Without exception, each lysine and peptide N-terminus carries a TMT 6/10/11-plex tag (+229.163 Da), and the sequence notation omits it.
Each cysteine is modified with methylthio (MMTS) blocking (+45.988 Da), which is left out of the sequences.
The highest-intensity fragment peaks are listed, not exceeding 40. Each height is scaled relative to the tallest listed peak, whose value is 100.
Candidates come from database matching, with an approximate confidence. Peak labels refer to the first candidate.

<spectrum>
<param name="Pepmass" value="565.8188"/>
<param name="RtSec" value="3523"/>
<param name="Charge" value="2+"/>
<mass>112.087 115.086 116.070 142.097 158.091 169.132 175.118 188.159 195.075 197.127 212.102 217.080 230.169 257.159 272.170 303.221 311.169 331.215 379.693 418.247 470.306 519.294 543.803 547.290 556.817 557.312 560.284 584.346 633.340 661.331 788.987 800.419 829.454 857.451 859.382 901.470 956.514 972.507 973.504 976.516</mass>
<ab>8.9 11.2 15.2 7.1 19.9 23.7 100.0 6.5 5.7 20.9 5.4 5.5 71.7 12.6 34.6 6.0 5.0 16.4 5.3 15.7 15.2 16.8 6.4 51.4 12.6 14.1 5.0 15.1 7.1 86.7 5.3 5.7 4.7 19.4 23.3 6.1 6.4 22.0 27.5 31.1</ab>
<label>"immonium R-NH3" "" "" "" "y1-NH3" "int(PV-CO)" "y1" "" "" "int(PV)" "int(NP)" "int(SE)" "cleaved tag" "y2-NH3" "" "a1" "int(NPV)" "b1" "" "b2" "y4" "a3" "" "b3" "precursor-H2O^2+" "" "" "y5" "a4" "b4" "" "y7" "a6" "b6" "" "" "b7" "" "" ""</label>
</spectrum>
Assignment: TSENPVVR, high, 99%
Formula: C45[13C]4H84N13[15N]O16
Theoretical neutral mass: 1129.6294 Da
Precursor mass error: -5.6 ppm
Intensity explained: 71%
Measured neutral mass: 1129.623 Da

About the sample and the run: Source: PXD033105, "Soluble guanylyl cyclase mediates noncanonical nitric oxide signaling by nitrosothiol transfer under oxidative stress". Organisms in this study: Mus musculus and Rattus norvegicus. Peptides were generated by digestion with trypsin. For these measurements the instrument was Q Exactive HF.